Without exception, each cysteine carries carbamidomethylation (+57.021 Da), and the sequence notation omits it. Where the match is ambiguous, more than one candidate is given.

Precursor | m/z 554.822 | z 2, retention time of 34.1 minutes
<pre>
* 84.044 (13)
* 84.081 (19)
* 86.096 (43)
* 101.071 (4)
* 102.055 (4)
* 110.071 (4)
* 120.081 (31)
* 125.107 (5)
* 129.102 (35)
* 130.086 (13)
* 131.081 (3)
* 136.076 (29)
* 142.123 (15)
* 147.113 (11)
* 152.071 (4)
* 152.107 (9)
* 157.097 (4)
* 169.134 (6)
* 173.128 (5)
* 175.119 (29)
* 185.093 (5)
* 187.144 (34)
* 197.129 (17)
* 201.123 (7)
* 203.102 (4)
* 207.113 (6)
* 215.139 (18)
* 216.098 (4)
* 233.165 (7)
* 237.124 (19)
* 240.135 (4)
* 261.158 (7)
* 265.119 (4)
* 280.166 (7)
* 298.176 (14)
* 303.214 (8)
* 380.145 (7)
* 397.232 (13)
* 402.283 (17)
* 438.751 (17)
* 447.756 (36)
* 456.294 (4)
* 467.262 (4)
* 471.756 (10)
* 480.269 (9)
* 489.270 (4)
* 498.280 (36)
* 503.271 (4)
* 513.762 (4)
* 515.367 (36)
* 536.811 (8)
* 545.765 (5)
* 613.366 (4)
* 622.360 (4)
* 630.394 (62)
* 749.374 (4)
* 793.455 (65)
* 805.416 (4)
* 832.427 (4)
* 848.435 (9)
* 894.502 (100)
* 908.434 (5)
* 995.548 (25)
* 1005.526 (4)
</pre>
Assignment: LTTYDIVKR - 99%
Mods: none | Formula: C50H85N13O15 | Calculated monoisotopic mass: 1107.6288 Da | Cleavages seen: 8 of 8 | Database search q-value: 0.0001 | Source protein: Uncharacterized protein (KIW84_076701, A0A9D4W0K0) | Position in protein: 348-356 | Measured neutral mass: 1107.629 Da
What each peak is: imm. K-NH3 at 84.081, imm. L/I at 86.096, imm. Y at 136.076, y1 at 175.119, int. TT-H2O at 185.093, a2 at 187.144, b2-H2O at 197.129, int. TT at 203.102, b2 at 215.139, int. TY-CO at 237.124, int. TY at 265.119, b3-H2O at 298.176, y2 at 303.214, int. TYD at 380.145, y6++ at 397.232, y3 at 402.283, y7-H2O++ at 438.751, y7++ at 447.756, y8-H2O++ at 489.270, y8++ at 498.280, y4 at 515.367, y5-NH3 at 613.366, y5 at 630.394, y6 at 793.455, y7 at 894.502, y8 at 995.548

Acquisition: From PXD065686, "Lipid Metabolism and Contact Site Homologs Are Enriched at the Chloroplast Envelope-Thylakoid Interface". In terms of species, the sample is from Lathyrus oleraceus. Enzyme: trypsin. Source instrument: Orbitrap Eclipse.